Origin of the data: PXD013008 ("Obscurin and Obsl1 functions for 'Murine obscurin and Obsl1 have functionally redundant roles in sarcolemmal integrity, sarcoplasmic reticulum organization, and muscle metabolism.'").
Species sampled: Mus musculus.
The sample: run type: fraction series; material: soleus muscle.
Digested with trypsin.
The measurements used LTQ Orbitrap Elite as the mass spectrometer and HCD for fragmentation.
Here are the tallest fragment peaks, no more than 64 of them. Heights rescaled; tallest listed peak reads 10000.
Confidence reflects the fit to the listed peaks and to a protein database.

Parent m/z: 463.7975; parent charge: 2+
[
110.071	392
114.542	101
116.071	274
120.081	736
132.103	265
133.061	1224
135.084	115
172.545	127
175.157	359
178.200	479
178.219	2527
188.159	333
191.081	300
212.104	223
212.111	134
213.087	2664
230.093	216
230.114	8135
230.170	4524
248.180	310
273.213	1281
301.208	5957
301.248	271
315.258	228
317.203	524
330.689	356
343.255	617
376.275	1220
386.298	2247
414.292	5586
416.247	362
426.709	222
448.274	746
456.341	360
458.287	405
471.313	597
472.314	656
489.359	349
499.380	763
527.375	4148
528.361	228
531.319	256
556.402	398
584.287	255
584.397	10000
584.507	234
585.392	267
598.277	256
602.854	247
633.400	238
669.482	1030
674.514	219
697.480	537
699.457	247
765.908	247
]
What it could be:
#1 (tmt)-AILGLPN [very high]
Mods: a TMT 6/10/11-plex tag on the N-terminus
Cleavages seen: 6 of 6
Measured neutral mass: 925.580 Da
Peptide ends: one end was not made by the enzyme
Fragment ions:
mz,ion
133.061,y1+
212.104,y2-H2O+
213.087,y2-NH3+
230.114,y2+
230.170,intact tag
273.213,a1+
301.208,b1+
386.298,a2+
414.292,b2+
499.380,a3+
527.375,b3+
556.402,a4+
584.397,b4+
669.482,a5+
697.480,b5+